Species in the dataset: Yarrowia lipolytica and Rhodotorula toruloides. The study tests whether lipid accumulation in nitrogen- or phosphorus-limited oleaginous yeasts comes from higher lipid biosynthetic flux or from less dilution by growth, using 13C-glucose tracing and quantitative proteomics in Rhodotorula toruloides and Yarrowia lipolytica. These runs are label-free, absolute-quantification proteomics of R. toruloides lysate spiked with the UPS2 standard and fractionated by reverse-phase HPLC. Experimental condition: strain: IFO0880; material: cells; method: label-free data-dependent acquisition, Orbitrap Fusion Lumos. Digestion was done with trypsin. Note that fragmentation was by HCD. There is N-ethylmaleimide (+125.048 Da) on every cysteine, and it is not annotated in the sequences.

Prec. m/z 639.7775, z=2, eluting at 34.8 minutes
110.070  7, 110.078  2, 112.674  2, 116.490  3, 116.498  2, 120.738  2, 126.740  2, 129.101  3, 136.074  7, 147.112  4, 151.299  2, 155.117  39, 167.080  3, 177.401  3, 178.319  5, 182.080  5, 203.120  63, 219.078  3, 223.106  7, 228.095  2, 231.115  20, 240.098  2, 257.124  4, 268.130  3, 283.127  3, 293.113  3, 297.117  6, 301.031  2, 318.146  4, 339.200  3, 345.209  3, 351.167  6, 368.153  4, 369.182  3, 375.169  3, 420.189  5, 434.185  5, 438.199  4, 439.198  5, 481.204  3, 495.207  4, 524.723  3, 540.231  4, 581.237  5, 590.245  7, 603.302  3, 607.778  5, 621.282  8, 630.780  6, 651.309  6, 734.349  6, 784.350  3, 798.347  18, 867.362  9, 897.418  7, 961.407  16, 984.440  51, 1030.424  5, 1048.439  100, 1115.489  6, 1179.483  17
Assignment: VMSYM(ox)RPSEY
ID confidence: secure, 99%
Modified residues: oxidation on M5 | Chemical formula: C55H83N13O18S2 | Precursor error: -1.2 ppm | Measured neutral mass: 1277.540 Da | Residues the ladder does not order: P7-E9
Peak identities: 136.074 Y immonium, 182.080 y1, 203.120 a2, 219.078 int. MS, 231.115 b2, 293.113 y2-H2O, 318.146 b3, 481.204 b4, 495.207 y4, 524.723 y8²⁺, 540.231 b9-H2O²⁺, 581.237 y9-H2O²⁺, 590.245 y9²⁺, 607.778 parent-CH4SO²⁺, 630.780 parent-H2O²⁺, 651.309 y5, 734.349 y6-CH4SO, 784.350 b6, 798.347 y6, 961.407 y7, 984.440 y8-CH4SO, 1030.424 y8-H2O, 1048.439 y8, 1115.489 y9-CH4SO, 1179.483 y9